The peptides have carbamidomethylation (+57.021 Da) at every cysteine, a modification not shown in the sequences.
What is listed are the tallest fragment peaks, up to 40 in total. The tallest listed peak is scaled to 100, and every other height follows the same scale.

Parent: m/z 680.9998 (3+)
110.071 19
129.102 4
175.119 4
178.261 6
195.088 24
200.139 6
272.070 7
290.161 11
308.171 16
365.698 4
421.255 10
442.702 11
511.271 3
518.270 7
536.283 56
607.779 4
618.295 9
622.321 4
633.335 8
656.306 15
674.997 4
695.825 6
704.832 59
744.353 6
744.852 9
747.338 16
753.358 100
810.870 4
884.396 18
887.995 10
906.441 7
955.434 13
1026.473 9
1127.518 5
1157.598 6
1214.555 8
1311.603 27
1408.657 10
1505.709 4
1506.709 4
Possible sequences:
1. HGLLDPPPSTAAHEQNSNR, probability 99%
Elemental formula: C85H133N29O30 | Intensity explained: 91% | Bonds covered: 14 of 18 | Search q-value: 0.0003 | Organism: Saccharomyces cerevisiae | Precursor neutral mass: 2039.978 Da | Order taken from the database: H1-G2, Q15-N18
Peak annotations: {"y1+ +R": 175.119, "y5+": 618.295, "y6+ +E": 747.338, "y7+ +H": 884.396, "y7++": 442.702, "y8+ +A": 955.434, "y9+ +A": 1026.473, "y10+ +T": 1127.518, "y11+ +S": 1214.555, "y11++": 607.779, "y12+ +P": 1311.603, "y12++": 656.306, "y13+ +P": 1408.657, "y13++": 704.832, "y14+ +P": 1505.709, "y14++": 753.358, "y15++ +D": 810.870, "b2+ +HG": 195.088, "b3+ +L": 308.171, "b4+ +L": 421.255, "b5+ +D": 536.283, "b6+ +P": 633.335, "b7++ +P": 365.698, "b12+": 1157.598, "y13-H2O++": 695.825, "y14-H2O++": 744.353, "y14-NH3++": 744.852, "b3-H2O+": 290.161, "b5-H2O+": 518.270, "precursor-H2O+++": 674.997, "immonium H": 110.071, "y14+ 13C": 1506.709}

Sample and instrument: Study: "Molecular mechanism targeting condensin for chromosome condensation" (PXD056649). The origin of the sample is Saccharomyces cerevisiae. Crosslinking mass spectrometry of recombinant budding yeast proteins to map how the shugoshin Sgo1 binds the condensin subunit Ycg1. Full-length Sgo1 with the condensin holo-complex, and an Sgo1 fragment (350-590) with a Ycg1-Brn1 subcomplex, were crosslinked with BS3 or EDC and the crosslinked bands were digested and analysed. The sample: material: recombinant full-length Sgo1 with condensin holo-complex; treatment: BS3 crosslinking; extract: gel band, GluC then trypsin digest. Digestion was done with trypsin. What were the spectra measured on? Orbitrap Fusion Lumos.